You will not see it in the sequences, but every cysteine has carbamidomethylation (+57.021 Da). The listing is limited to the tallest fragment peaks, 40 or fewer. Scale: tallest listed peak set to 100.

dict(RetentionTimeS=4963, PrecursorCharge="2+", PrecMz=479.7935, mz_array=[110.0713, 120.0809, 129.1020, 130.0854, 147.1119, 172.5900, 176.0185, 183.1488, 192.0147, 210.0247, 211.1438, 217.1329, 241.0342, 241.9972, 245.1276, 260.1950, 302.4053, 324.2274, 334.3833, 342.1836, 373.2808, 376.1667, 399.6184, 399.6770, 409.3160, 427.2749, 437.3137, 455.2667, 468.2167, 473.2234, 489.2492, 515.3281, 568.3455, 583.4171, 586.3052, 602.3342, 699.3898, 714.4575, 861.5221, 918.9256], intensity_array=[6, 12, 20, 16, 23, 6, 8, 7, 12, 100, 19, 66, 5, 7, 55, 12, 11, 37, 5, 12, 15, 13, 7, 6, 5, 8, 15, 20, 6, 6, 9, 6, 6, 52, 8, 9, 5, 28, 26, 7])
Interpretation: PFMPLLIK (prob. 0.99)
Modified residues: none; Calculated mass: 957.5721 Da; Precursor error: +0.3 ppm; Residues the ladder does not order: none
Peak assignments:
147.11,y_1 +K
260.20,y_2 +I
373.28,y_3 +L
583.42,y_5 +PL
714.46,y_6 +M
861.52,y_7 +F
245.13,b_2 +PF
376.17,b_3 +M
473.22,b_4 +P
586.31,b_5 +L
699.39,b_6 +L
129.10,y_1-H2O
130.09,y_1-NH3
217.13,a_2
183.15,PL-CO internal
211.14,PL internal
324.23,PLL internal
342.18,MPL internal
437.31,PLLI internal
455.27,MPLL internal
489.25,FMPL internal
120.08,imm F

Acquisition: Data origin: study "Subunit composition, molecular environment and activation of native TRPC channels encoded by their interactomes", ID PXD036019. Species in the dataset: Mus musculus and Rattus norvegicus. The protease here was trypsin.